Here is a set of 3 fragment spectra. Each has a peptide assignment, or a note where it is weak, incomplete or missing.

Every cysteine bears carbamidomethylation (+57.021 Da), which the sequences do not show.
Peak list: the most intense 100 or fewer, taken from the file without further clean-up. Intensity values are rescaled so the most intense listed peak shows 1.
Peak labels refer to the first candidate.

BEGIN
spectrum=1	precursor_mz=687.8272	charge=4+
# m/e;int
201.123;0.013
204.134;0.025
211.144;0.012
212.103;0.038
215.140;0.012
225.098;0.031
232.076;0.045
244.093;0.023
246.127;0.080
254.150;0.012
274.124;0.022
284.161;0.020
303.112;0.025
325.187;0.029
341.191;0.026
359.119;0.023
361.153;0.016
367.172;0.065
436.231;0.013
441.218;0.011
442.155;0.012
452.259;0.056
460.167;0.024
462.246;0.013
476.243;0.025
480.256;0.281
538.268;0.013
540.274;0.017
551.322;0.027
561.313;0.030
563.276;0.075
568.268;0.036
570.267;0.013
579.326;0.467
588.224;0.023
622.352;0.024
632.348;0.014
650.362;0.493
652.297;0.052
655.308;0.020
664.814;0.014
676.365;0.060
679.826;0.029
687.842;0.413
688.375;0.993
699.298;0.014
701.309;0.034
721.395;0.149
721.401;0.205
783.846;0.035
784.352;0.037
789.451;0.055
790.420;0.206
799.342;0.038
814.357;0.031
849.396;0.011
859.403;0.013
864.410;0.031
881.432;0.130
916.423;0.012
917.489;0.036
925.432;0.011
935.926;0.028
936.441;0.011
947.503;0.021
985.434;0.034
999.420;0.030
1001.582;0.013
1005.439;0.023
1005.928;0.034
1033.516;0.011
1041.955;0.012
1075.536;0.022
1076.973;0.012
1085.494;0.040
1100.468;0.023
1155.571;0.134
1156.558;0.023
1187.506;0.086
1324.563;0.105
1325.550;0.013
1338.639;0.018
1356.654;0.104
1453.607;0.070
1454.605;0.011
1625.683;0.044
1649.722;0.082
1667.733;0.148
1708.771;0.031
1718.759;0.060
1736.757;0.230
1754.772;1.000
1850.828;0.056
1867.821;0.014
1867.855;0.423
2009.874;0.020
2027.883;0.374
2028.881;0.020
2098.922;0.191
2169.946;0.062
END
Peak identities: internal-IS at 201.12; y2 at 204.13; internal-TI at 215.14; b2 at 225.10; internal-AC at 232.08; internal-NE at 244.09; internal-CI-CO at 246.13; internal-CI at 274.12; internal-AAC at 303.11; y3 at 341.19; internal-NES[Formyl] at 359.12; internal-CIS at 361.15; b4 at 367.17; b9++ at 441.22; a5 at 452.26; b5-H2O at 462.25; b5 at 480.26; b6-H2O at 561.31; y5 at 570.27; b6 at 579.33; b7-H2O at 632.35; b7 at 650.36; y6 at 699.30; b8 at 721.40; y13++ at 783.85; y13++ 13C at 784.35; b9 at 881.43; y16-H2O++ at 925.43; y8 at 999.42; y17-H2O++ at 1005.44; y17-NH3++ at 1005.93; y19-NH3++ at 1076.97; y9 at 1100.47; y10 at 1187.51; y11 at 1324.56; y12 at 1453.61; y12 13C at 1454.61; y14-H2O at 1649.72; y14 at 1667.73; y15-H2O at 1736.76; y15 at 1754.77; y16-NH3 at 1850.83; y16 at 1867.86; y17-H2O at 2009.87; y17 at 2027.88; y17 13C at 2028.88; y18 at 2098.92; y19 at 2169.95
Call: HSAALVAACISTIEHSTWNES[Formyl]NHGK [0.85]
Mods: formylation on S21
Share of listed intensity explained: 62%
Bonds covered: 19 of 24
Precursor neutral mass: 2747.280 Da

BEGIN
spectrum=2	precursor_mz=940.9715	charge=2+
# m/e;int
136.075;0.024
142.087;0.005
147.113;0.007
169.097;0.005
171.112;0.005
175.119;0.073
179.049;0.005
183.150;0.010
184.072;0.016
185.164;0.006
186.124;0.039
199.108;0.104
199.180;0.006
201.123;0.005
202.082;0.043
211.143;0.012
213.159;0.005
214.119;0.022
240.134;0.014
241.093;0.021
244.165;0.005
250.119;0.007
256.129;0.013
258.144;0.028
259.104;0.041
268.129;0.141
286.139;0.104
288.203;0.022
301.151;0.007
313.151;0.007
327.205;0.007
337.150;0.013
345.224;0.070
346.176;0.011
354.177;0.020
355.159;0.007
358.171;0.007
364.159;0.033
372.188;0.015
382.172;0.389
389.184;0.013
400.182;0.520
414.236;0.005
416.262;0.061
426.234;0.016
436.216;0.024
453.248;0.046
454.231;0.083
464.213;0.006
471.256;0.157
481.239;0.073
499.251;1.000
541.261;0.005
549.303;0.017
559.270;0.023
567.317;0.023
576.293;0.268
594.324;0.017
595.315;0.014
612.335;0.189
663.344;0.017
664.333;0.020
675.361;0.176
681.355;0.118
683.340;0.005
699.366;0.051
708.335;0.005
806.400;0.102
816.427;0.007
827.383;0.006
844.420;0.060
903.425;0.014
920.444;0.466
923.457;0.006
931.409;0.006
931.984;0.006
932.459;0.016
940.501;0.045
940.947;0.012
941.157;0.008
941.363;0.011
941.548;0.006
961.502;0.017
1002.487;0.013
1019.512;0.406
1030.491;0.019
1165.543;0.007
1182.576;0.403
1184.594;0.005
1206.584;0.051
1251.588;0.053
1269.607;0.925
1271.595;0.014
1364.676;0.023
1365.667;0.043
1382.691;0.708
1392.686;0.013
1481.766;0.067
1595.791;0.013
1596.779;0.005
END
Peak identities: immonium Y at 136.08; b1 at 142.09; a2 at 171.11; y1 at 175.12; internal-SN-H2O at 184.07; internal-VL-CO at 185.16; internal-NV-CO at 186.12; b2 at 199.11; internal-LS at 201.12; internal-SN at 202.08; internal-VL at 213.16; internal-NV at 214.12; internal-GSN-H2O at 241.09; a3 at 258.14; internal-GSN at 259.10; b3-H2O at 268.13; b3 at 286.14; y2 at 288.20; internal-SNV at 301.15; internal-NVL at 327.21; y3 at 345.22; internal-GSNV at 358.17; a4 at 372.19; b4-H2O at 382.17; b4 at 400.18; internal-SNVL at 414.24; y4 at 416.26; internal-SYVN at 464.21; a5 at 471.26; b5-H2O at 481.24; b5 at 499.25; y5-NH3 at 559.27; y5 at 576.29; b6-H2O at 594.32; b6 at 612.34; y6 at 675.36; b7-H2O at 681.36; y12-NH3++ at 683.34; b7 at 699.37; y7 at 806.40; b8-H2O at 844.42; y8-NH3 at 903.43; y8 at 920.44; prec-NH3++ at 932.46; b9 at 961.50; y9-NH3 at 1002.49; y9 at 1019.51; y10-NH3 at 1165.54; y10 at 1182.58; b11 at 1206.58; y11-H2O at 1251.59; y11 at 1269.61; y12-H2O at 1364.68; y12-NH3 at 1365.67; y12 at 1382.69; y13 at 1481.77; y14 at 1595.79
Call: [Formyl]-IGSNVLSYVNMVCAGLR [0.85]
Mods: formylation on the N-terminus
Share of listed intensity explained: 92%
Bonds covered: 16 of 16
Precursor neutral mass: 1879.928 Da

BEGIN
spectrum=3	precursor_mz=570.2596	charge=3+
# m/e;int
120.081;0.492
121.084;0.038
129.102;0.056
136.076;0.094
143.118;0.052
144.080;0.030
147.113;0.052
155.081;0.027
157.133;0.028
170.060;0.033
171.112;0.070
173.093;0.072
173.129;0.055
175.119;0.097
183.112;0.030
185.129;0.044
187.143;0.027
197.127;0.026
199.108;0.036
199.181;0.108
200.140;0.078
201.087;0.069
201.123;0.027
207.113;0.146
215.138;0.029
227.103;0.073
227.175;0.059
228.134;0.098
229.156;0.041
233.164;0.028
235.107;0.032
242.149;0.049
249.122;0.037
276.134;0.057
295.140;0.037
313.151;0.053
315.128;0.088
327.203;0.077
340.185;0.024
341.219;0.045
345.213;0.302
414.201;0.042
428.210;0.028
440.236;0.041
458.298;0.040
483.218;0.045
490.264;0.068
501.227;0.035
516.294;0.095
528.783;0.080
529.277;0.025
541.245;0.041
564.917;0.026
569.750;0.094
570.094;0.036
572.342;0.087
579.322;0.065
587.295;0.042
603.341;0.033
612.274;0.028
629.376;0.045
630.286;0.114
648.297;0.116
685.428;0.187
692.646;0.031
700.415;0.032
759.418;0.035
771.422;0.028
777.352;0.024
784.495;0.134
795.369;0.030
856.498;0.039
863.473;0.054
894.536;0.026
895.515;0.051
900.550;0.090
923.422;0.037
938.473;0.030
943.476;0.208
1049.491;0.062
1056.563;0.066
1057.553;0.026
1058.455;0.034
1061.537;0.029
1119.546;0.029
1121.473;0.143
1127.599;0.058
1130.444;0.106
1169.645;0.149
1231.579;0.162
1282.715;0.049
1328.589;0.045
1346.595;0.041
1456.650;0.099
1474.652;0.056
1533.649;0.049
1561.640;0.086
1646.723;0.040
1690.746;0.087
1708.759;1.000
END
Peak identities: -
Call: no reliable match
Precursor neutral mass: 1707.757 Da

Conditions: The sample comes from Arabidopsis thaliana. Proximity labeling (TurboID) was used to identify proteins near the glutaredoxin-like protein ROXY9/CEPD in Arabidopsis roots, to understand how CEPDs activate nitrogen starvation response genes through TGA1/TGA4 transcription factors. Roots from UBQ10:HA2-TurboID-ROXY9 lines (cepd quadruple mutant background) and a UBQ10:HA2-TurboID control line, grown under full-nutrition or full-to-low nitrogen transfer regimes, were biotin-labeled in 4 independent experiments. Protease for the digest: trypsin. Spectra from Q Exactive HF. The peak lists were processed by MaxQuant, which moves fragments of known charge to their 1+ m/z.